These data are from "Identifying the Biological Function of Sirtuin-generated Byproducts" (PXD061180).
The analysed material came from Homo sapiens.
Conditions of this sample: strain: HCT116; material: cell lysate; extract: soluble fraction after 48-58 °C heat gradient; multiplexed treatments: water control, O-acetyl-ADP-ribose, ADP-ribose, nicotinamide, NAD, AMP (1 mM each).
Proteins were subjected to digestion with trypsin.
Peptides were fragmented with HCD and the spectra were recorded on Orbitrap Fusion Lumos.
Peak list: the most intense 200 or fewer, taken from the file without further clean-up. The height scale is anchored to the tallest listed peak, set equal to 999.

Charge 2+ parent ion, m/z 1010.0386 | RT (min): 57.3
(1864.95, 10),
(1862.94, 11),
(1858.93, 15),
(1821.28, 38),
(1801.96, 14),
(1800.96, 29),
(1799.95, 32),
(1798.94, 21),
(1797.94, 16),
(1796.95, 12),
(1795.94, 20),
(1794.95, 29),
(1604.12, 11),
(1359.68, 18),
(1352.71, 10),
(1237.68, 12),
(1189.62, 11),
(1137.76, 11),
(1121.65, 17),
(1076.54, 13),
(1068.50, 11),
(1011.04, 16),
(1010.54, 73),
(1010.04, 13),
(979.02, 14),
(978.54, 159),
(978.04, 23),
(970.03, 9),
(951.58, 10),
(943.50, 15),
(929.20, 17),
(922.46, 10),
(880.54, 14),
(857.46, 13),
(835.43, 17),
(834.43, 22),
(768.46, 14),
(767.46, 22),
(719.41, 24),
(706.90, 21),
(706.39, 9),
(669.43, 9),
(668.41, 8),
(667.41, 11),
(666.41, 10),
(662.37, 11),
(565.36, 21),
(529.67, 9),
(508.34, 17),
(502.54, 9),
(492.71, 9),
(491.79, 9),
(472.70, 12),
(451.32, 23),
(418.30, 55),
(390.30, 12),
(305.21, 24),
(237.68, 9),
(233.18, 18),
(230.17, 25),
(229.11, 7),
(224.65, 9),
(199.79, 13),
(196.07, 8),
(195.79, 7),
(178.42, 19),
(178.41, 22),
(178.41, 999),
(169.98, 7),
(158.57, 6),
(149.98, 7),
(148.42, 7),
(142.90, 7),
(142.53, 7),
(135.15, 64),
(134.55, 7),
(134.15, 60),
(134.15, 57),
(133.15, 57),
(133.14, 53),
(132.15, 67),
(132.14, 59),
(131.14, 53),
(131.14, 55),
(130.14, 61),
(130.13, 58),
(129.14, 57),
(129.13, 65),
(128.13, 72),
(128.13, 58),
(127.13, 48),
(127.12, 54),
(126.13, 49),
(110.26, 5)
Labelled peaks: 451.32 (y1 +K[TMTpro]) | 508.34 (y2 +G) | 565.36 (y3 +G) | 666.41 (y4 +T) | 767.46 (y5 +T) | 880.54 (y6 +L) | 951.58 (y7 +A) | 418.30 (b1 +[TMTpro]-L) | 719.41 (b3 +WD) | 834.43 (b4 +D) | 1068.50 (b6 +SM[Oxidation]) | 1121.65 (y9-CH4SO) | 390.30 (a1) | 978.04 (precursor-CH4SO++) | 1010.04 (precursor++) | 305.21 (intact tag) | 126.13 (tag reporter) | 127.12 (tag reporter) | 127.13 (tag reporter) | 128.13 (tag reporter) | 128.13 (tag reporter) | 129.13 (tag reporter) | 129.14 (tag reporter) | 130.13 (tag reporter) | 130.14 (tag reporter) | 131.14 (tag reporter) | 131.14 (tag reporter) | 132.14 (tag reporter) | 132.15 (tag reporter) | 133.14 (tag reporter) | 133.15 (tag reporter) | 134.15 (tag reporter) | 134.15 (tag reporter) | 135.15 (tag reporter) | 768.46 (y5 iso1) | 835.43 (b4 iso1)
Top candidate: [TMTpro]-LWDDSM[Oxidation]ALTTGGK[TMTpro] [0.90]
Mass error: -0.7 ppm | Share of listed intensity explained: 41% | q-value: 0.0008 | Protein match: Echinoderm microtubule-associated protein-like 2 (EML2, O95834) | Protein's organism: Homo sapiens | Peptide ends: one end was not made by the enzyme | Order not shown by the fragments: W2-D3, S5-M6